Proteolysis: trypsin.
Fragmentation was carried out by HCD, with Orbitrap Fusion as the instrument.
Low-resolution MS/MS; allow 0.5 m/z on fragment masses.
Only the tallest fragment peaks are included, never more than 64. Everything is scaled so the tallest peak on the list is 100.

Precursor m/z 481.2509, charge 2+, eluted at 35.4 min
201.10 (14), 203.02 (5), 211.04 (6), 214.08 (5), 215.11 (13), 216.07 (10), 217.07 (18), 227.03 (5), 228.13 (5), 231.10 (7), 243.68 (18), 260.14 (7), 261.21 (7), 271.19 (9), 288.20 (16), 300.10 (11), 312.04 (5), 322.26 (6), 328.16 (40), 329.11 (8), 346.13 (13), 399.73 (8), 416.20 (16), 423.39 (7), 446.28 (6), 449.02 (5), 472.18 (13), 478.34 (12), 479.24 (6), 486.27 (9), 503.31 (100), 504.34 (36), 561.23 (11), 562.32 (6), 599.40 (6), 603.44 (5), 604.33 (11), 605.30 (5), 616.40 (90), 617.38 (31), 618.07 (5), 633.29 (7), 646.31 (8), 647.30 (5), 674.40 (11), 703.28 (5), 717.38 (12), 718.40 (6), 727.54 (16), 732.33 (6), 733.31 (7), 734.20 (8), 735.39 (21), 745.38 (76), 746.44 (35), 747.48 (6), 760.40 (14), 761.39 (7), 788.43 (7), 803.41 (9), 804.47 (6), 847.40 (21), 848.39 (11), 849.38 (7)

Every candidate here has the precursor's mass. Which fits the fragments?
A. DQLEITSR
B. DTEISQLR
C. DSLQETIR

Candidate B.

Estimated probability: 99%
Fragment ions: 288.20 is y2, 416.20 is y3, 503.31 is y4, 616.40 is y5, 745.38 is y6, 217.07 is b2, 346.13 is b3, 674.40 is b6, 271.19 is y2-NH3, 486.27 is y4-NH3, 599.40 is y5-NH3, 328.16 is b3-H2O, 646.31 is a6, 472.18 is prec-H2O^2, 504.34 is y4 iso1, 617.38 is y5 iso1, 746.44 is y6 iso1